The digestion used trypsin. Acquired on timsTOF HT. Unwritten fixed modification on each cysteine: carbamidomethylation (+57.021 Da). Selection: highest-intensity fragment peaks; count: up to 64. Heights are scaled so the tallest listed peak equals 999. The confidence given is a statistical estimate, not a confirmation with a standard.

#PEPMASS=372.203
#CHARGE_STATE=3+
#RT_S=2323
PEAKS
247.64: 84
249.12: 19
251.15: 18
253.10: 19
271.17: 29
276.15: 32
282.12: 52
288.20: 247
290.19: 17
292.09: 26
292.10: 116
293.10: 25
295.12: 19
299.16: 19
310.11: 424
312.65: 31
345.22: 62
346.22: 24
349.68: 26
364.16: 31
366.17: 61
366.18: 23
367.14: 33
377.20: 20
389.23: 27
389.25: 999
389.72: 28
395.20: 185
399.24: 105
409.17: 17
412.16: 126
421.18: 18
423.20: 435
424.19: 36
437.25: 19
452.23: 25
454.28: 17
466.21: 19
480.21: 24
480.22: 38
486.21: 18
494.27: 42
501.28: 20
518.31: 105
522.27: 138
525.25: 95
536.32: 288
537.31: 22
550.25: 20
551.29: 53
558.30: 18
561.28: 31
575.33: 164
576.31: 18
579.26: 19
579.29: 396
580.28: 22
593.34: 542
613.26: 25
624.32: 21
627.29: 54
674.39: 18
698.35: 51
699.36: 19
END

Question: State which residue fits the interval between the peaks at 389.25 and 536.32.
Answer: Gap 147.07: phenylalanine (F), residue mass 147.07.

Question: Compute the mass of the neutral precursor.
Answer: Evaluating 3 × (m/z − 1.00728) gives 1113.587 Da.

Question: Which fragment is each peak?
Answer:
253.10 → internal-DH
271.17 → y_2-NH3
282.12 → a_3
288.20 → y_2
292.10 → b_3-H2O
310.11 → b_3
389.25 → y_3
395.20 → a_4
423.20 → b_4
494.27 → a_5
518.31 → y_4-H2O
522.27 → b_5
536.32 → y_4
551.29 → a_6
561.28 → b_6-H2O
575.33 → y_5-H2O
576.31 → y_5-NH3
579.29 → b_6
593.34 → y_5
674.39 → y_6-H2O

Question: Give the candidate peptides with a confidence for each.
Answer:
1. GDHLVGFTLR (99%)

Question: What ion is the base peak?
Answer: The ion observed at m/z 389.25 is y_3. It represents the last 3 residues (TLR), charge 1+.

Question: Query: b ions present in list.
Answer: b3, b4, b5 and b6.

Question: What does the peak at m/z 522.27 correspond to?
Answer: m/z 522.27 is b_5: the first 5 residues (GDHLV), charge 1+.